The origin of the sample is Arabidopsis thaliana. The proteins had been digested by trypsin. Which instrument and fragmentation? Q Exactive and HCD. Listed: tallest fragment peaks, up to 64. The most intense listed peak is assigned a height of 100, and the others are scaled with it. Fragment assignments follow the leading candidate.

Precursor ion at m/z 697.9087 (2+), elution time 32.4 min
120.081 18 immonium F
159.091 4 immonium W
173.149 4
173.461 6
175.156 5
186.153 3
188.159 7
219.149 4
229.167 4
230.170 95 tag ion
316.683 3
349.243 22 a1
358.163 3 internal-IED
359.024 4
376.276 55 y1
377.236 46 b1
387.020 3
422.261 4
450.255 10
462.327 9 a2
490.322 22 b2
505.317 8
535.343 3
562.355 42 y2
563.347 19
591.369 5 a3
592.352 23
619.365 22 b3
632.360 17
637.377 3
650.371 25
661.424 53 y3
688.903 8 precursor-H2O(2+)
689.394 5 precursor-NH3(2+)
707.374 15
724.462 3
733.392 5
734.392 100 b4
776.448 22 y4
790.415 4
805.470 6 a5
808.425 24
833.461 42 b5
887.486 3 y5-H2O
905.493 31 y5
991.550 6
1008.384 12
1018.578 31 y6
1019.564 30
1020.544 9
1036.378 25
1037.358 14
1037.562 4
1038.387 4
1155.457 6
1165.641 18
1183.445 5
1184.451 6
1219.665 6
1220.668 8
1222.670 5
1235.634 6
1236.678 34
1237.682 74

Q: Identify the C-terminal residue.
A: Lysine (K).

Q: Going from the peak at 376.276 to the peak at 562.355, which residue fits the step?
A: The residue matching the gap of 186.079 is tryptophan (W), residue mass 186.079.

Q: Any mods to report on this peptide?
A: Yes, as follows: a TMT 6/10/11-plex tag on the N-terminus and a TMT 6/10/11-plex tag on K7.

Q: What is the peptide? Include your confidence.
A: [TMT6plex]-FIEDVWK[TMT6plex] (0.99)